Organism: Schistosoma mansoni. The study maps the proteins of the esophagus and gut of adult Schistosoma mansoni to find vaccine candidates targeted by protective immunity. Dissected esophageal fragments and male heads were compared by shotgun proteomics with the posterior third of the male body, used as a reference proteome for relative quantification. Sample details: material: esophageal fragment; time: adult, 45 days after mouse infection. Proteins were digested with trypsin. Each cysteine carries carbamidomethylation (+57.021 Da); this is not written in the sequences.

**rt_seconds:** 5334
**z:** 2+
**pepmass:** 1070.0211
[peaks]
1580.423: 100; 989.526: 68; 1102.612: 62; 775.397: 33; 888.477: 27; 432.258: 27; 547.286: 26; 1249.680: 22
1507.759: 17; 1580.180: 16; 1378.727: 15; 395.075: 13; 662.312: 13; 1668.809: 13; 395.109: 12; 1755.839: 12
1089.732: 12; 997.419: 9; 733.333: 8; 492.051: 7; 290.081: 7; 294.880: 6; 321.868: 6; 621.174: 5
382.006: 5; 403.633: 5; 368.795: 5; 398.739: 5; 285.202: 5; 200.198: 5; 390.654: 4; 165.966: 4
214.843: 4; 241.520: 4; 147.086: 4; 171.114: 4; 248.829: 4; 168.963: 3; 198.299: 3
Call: GLVDSCEEFLTILDDVASR
Conf.: 99%
Calculated monoisotopic mass: 2138.0202 Da | Matched intensity: 54% | Measured neutral mass: 2138.028 Da
Peaks accounted for: {"y_9": 989.526, "y_10": 1102.612, "y_7": 775.397, "y_8": 888.477, "y_4": 432.258, "y_5": 547.286, "y_11": 1249.680, "y_13": 1507.759, "y_12": 1378.727, "y_6": 662.312, "internal CE": 290.081, "b_2": 171.114}